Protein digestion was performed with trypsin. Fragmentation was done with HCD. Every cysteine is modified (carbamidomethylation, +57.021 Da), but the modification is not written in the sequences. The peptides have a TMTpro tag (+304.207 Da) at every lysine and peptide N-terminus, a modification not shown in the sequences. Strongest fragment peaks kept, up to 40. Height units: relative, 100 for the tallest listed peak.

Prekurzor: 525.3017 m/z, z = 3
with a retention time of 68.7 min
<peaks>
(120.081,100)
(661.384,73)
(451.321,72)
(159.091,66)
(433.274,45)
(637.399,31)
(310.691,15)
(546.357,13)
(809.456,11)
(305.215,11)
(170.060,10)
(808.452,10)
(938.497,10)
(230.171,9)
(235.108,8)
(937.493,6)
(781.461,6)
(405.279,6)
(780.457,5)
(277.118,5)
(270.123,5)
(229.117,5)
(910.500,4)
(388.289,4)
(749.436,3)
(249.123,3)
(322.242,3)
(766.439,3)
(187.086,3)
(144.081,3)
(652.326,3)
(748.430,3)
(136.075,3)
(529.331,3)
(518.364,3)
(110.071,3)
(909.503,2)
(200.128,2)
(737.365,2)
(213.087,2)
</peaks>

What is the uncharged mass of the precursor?
Neutral mass = 3 × (m/z − 1.00728) = 1572.883 Da.

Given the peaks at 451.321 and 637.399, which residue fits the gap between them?
The gap is 186.078, which matches tryptophan (W), residue mass 186.079.

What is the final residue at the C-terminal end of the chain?
The residue is lysine (K).

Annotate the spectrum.
ion	m/z
immonium F	120.081
immonium W	159.091
int. LD	229.117
int. FE-CO	249.123
int. FE	277.118
cleaved tag	305.215
y2-NH3 2+	310.691
a1	405.279
b1	433.274
y1	451.321
a2	518.364
b2-NH3	529.331
b2	546.357
y2	637.399
b3	661.384
y3-H2O	748.430
y3	766.439
a4	780.457
b4	808.452
a5	909.503
b5	937.493

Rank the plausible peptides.
QLDFEWK
P(correct): 99%

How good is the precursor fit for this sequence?
Calculated m/z: 525.3005; error: +2.3 ppm.

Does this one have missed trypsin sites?
There are none.

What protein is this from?
5'-AMP-activated protein kinase catalytic subunit alpha-2 (PRKAA2, P54646), residues 425 to 431.

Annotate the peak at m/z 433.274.
mz=433.274; ion=b1; description=the first residue (Q), charge 1+